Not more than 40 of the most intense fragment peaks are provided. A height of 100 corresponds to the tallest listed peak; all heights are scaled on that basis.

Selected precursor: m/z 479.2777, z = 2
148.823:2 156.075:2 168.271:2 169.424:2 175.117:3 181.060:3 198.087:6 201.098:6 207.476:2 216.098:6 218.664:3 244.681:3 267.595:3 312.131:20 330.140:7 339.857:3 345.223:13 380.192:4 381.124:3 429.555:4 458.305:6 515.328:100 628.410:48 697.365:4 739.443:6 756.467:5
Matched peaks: y1 +R (175.117); y3 +GL (345.223); y4 +I (458.305); y5 +G (515.328); y6 +I (628.410); y7 +Q (756.467); b4 (330.140); y7-NH3 (739.443); b4-H2O (312.131); SQ-H2O internal (198.087); SQ internal (216.098)
Assignment: GGSQIGIGLR (0.99)
Mods: none; Monoisotopic mass: 956.5403 Da; Precursor error: +0.5 ppm; Explained intensity: 83%; Cleavages seen: 6 of 9; Precursor neutral mass: 956.541 Da; Stretches of unproven order: G1-S3, G8-L9

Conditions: Sampled organism(s): Arabidopsis thaliana. The protease used was trypsin.